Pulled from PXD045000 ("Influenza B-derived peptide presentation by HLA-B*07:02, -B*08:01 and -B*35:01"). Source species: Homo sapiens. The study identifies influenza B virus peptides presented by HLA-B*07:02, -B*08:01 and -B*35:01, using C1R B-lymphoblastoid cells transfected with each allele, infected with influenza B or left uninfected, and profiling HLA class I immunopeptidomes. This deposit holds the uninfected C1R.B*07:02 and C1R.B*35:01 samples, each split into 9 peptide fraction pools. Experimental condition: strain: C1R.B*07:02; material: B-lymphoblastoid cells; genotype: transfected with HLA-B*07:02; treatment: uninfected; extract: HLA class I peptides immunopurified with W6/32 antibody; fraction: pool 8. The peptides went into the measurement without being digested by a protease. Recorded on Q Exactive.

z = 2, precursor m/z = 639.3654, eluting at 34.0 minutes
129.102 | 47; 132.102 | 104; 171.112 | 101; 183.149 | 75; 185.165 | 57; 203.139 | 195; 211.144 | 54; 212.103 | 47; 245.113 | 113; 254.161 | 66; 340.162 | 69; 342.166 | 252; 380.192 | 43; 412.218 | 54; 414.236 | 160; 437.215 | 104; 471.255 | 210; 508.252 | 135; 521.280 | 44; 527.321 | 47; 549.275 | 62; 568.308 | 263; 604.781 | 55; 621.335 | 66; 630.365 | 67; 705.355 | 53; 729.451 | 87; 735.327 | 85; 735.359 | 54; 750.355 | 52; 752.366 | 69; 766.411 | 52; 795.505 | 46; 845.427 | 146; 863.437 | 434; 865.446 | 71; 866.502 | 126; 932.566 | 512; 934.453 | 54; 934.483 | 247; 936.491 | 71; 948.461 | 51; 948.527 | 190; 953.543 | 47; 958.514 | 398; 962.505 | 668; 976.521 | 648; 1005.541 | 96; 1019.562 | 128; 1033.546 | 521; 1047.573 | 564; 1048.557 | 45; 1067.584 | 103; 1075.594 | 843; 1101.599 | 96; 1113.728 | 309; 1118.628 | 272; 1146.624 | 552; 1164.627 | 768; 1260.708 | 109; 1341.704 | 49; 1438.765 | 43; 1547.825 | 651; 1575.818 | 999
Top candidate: LPNSHGEKLVAL (prob. 0.99)
Modified residues: none
Calculated monoisotopic mass: 1276.7139 Da
Precursor error: +1.8 ppm
Explained intensity: 41%
Source protein: Small ribosomal subunit protein bS16m (MRPS16, Q9Y3D3)
Annotated peaks:
1075.594  b10
1164.627  y11
976.521  b9
1146.624  b11
863.437  b8
958.514  b9-H2O
1118.628  a11
203.139  y2
948.527  a9
845.427  b8-H2O
866.502  y8
132.102  y1
1067.584  y10
729.451  y7
183.149  a2
630.365  precursor-H2O++
549.275  b5
412.218  b4
211.144  b2
953.543  y9
521.280  a5